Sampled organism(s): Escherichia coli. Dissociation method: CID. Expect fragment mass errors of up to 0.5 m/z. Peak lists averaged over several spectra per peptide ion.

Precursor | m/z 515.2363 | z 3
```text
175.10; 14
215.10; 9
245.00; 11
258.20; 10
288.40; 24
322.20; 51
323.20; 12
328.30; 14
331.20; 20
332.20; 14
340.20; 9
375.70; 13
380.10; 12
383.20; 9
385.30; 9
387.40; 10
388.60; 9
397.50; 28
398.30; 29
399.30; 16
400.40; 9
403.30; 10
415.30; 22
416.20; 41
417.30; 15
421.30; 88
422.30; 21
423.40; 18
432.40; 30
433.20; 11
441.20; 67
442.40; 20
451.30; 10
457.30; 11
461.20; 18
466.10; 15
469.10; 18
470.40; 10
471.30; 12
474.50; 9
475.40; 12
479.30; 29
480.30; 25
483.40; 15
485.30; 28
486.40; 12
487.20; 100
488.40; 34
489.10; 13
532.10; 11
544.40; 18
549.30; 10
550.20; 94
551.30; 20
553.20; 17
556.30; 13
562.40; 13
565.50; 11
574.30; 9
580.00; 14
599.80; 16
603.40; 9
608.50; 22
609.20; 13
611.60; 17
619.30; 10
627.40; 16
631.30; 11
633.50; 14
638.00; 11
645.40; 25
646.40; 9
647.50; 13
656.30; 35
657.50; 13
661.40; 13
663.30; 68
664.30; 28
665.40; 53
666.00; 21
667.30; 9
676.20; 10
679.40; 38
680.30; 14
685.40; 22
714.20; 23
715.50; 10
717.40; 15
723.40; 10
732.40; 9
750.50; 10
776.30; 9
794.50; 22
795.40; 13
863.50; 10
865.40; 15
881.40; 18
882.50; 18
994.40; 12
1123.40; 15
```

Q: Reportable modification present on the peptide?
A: Yes, oxidation on M12.

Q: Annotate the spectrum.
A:
y1	175.10
b2	215.10
y2	322.20
b3	328.30
y3-H2O	403.30
b4	415.30
y3	421.30
y3 M+1	422.30
y7(2+)	441.20
y4	550.20
y4 M+1	551.30
b10(2+)	562.40
y9(2+)	565.50
b6-H2O	645.40
b6-H2O M+1	646.40
y5-H2O	661.40
b6	663.30
b6 M+1	664.30
y11(2+)	665.40
y5	679.40
y5 M+1	680.30
b12(2+)	685.40
b7	750.50
y6	794.50
y6 M+1	795.40
b8	865.40
y7	881.40

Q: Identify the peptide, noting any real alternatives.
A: VDLSTFSDEEVM[Oxidation]R, 0.99

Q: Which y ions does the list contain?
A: y1, y2, y3, y4, y5, y6, y7, y9 and y11.

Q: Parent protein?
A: DNA-directed RNA polymerase subunit beta (rpoB, P0A8V2), residues 1159 to 1171.

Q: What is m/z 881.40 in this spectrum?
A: Peak at m/z 881.40, assigned y7: the last 7 residues (SDEEVMR), charge 1+.